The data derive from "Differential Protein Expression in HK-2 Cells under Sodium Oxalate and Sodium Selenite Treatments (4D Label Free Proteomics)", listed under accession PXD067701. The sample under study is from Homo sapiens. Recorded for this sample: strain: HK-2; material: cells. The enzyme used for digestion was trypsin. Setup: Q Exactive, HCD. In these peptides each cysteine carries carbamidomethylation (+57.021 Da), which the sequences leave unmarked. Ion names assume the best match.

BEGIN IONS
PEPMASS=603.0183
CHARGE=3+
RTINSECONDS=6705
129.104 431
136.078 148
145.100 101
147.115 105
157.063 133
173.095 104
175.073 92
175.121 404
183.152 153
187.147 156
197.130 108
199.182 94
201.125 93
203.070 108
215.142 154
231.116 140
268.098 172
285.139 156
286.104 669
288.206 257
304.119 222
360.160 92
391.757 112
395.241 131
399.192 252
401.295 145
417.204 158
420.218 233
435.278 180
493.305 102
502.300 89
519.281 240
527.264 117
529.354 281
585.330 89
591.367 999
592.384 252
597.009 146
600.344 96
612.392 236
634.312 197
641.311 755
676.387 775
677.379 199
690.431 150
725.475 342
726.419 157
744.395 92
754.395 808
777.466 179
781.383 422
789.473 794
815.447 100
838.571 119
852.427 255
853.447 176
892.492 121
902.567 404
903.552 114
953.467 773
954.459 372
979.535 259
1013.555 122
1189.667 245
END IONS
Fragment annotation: y1 = 175.121; y2 = 288.206; y3 = 435.278; y5 = 591.367; y6 = 690.431; y7 = 777.466; y8 = 892.492; y9 = 979.535; y11 = 1189.667; b3-NH3 = 360.160; b5-H2O = 600.344; b9-NH3 = 1013.555; precursor-H2O+++ = 597.009
Top hit: QFTLKPISDSVGVFLR
Confidence in the match: confident
Modifications: none
Calculated mass: 1806.0040 Da
Mass error: +16.1 ppm
Bonds covered: 9 of 15
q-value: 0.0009
Source protein: Calcium uniporter protein, mitochondrial (MCU, Q8NE86)
Residues: 98-113
Organism: Homo sapiens
Cleavage: one end was not made by the enzyme